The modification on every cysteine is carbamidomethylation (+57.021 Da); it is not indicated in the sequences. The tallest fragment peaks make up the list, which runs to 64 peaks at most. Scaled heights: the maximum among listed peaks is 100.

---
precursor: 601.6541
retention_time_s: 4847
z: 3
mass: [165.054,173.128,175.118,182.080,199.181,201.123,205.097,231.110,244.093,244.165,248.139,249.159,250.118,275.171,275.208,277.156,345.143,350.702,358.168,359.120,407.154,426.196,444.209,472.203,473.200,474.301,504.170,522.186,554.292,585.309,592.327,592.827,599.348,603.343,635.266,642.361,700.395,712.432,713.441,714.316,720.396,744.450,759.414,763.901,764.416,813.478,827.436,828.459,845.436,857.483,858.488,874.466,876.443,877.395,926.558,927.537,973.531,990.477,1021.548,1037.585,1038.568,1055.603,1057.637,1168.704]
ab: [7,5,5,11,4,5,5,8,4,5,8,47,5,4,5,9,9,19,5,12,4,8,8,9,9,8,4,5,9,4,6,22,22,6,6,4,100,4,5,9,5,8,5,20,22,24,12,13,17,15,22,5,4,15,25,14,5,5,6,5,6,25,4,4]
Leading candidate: IYGADDIELLPEAQKK
Chance of being right: 99%
Other contenders: nothing close
PTMs: none; Formula: C81H131N19O27; Monoisotopic mass: 1801.9462 Da; Precursor mass error: -3.2 ppm; Matched intensity: 54%; Cleavages seen: 11 of 15
Assignments:
  244.093 GAD internal
  249.159 a2
  275.208 y2
  277.156 b2
  350.702 y6(2+)
  359.120 GADD internal
  407.154 YGAD internal
  426.196 PEAQ internal
  474.301 y4
  554.292 PEAQK internal
  603.343 y5
  635.266 b6
  642.361 y11(2+)
  700.395 y6
  763.901 y14(2+)
  813.478 y7
  845.436 y15(2+)
  877.395 b8
  926.558 y8
  990.477 b9
  1037.585 y9-H2O
  1038.568 y9-NH3
  1055.603 y9
  1168.704 y10

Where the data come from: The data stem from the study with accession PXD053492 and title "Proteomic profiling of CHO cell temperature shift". The sample originates from Cricetulus griseus. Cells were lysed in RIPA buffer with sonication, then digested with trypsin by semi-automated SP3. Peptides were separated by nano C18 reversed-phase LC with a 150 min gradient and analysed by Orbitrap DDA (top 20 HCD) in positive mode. Sample details: strain: CHO-K1 (monoclonal antibody producing); material: cells; medium: SFM-II; treatment: temperature shift to 31 °C. Cleavage enzyme: trypsin. Spectra were acquired by HCD fragmentation; the instrument was Orbitrap Eclipse.